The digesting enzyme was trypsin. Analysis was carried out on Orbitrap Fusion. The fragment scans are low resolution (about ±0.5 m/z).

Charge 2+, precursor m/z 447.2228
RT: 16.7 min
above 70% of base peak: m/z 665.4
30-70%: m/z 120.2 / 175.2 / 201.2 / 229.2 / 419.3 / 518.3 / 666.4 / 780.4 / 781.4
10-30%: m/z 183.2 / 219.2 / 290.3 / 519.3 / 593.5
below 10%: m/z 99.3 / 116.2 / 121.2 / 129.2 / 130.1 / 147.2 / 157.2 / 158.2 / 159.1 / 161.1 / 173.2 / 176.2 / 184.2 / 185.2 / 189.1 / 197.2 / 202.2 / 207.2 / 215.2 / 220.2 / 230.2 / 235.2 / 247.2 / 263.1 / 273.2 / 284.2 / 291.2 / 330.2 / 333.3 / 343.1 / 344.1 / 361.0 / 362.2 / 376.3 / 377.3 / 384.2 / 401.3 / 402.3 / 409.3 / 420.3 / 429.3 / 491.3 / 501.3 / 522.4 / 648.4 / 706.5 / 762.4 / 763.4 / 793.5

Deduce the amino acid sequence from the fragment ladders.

The neutral mass of the precursor (m/z 447.2228, 2+) is 892.431 Da.

Reading from the C-terminal end, the y series starts at water plus a proton (19.018):
y1 175.2: +156.2 = R
y2 290.3: +115.1 = D
y3 419.3: +129.0 = E
y4 518.3: +99.0 = V
y5 665.4: +147.1 = F
y6 780.4: +115.0 = D
Last y ion to whole peptide (MH+): 113.0 = L/I

b ions read from the N-terminal end; the starting point is a proton (1.007):
b2 229.2: +228.2 = a gap (could be D + L/I, or E + V, or M + P, or N + N, in either order)
b3 376.3: +147.1 = F

For the matched peptide, LDFVEDR, the calculated mass is 892.429 Da. Note that the steps do not separate L from I.

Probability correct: 99%
Annotated peaks: 665.4 is y5, 780.4 is y6, 419.3 is y3, 120.2 is imm F, 518.3 is y4, 666.4 is y5 13C, 201.2 is a2, 175.2 is y1, 229.2 is b2, 781.4 is y6 13C, 290.3 is y2, 519.3 is y4 13C, 420.3 is y3 13C, 157.2 is y1-H2O, 376.3 is b3, 402.3 is y3-NH3, 273.2 is y2-NH3, 401.3 is y3-H2O, 763.4 is y6-NH3, 762.4 is y6-H2O, 648.4 is y5-NH3, 501.3 is y4-NH3, 333.3 is y5^2+, 377.3 is b3 13C